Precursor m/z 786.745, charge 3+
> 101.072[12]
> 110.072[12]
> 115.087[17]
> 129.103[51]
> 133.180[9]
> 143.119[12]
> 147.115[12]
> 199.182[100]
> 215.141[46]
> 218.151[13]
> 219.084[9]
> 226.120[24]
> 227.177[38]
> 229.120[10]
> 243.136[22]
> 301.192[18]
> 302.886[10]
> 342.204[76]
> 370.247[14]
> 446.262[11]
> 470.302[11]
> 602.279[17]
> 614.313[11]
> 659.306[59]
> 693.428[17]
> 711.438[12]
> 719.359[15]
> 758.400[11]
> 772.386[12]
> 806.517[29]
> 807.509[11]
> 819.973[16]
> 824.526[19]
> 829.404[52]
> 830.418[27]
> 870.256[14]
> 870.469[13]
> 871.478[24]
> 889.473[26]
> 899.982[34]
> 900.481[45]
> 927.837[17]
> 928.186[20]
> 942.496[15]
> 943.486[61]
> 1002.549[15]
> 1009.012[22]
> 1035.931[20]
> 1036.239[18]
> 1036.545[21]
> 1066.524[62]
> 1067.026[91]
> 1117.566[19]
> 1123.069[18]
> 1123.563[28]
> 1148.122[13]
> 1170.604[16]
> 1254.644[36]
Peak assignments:
  147.115 y1 +K
  218.151 y2 +A
  446.262 y4 +DL
  719.359 y7 +SAD
  889.473 y9 +GL
  1002.549 y10 +L
  1117.566 y11 +D
  1254.644 y12 +H
  871.478 y17 2+
  899.982 y18 2+ +G
  943.486 y19 2+ +S
  1009.012 y20 2+ +M
  1066.524 y21 2+ +D
  1123.069 y22 2+ +L
  227.177 b2 +LL
  342.204 b3 +D
  129.103 y1-H2O
  614.313 y6-H2O
  199.182 a2
  110.072 imm(H)
  900.481 y18 2+ 13C
  1067.026 y21 2+ 13C
  1123.563 y22 2+ 13C
Peptide: LLDMSGGGLFLHDLGLSADDLAK, 0.99
Mods: none | Calculated monoisotopic mass: 2357.1937 Da | Bond coverage: 14 of 22 | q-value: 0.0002 | Source protein: General secretion pathway protein GspE (C3Y92_17045, A0A4P6HP28) | Residues whose order the peaks leave open: G7-L11, G15-L16, S17-D19, D20-L21

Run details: Sample details: material: cells; genotype: wild type; treatment: electron donor: ethanol; dose: 20 mM; medium: sulfate basal medium with cobalt and vitamin B12; time: mid-exponential phase. Protein cleavage by trypsin. The spectra come from Orbitrap Exploris 480, and fragmentation was by HCD.